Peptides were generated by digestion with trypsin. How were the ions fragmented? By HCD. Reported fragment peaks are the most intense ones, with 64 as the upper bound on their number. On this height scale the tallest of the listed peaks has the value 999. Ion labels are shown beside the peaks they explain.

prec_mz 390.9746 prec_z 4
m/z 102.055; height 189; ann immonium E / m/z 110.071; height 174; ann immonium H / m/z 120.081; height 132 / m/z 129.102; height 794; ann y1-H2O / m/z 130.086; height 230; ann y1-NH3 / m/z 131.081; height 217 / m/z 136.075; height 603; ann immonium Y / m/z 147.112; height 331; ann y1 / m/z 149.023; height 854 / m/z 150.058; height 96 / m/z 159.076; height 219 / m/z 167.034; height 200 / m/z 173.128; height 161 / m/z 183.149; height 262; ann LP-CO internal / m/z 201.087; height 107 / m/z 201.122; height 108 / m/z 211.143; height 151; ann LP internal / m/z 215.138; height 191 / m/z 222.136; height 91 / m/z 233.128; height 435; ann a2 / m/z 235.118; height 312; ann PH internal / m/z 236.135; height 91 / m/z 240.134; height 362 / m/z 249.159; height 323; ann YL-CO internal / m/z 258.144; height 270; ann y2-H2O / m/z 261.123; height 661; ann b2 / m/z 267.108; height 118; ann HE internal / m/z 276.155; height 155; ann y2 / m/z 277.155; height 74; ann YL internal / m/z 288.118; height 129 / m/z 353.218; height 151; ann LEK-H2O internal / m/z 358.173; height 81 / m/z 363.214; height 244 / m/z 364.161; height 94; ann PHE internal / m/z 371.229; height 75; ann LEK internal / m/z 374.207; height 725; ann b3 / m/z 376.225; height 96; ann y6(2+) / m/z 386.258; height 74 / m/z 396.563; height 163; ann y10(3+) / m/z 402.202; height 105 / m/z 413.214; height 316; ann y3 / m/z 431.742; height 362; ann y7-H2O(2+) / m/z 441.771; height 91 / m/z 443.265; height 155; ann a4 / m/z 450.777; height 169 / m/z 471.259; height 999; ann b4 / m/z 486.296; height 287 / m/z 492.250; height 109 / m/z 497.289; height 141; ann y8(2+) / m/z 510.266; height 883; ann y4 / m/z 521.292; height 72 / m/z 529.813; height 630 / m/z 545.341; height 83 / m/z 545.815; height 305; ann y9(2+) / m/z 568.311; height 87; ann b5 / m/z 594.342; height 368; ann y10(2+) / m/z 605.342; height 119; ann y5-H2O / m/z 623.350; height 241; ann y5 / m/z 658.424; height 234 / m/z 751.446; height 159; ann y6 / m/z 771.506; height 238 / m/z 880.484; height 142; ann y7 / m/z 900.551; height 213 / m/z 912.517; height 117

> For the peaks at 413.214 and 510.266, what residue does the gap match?
Observed difference: 97.052. Matching residue: proline (P). Residue mass: 97.053.

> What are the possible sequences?
PYLPPLEKLPHEK (prob. 99%)

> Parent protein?
U1 small nuclear ribonucleoprotein 70 kDa (SNRNP70, P08621), residues 20 to 32.

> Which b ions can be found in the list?
b2, b3, b4 and b5.

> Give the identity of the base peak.
m/z 471.259 is assigned as b4, that is, the first 4 residues (PYLP), charge 1+.

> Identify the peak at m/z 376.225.
The peak at m/z 376.225 comes from y6(2+), that is, the last 6 residues (KLPHEK), charge 2+.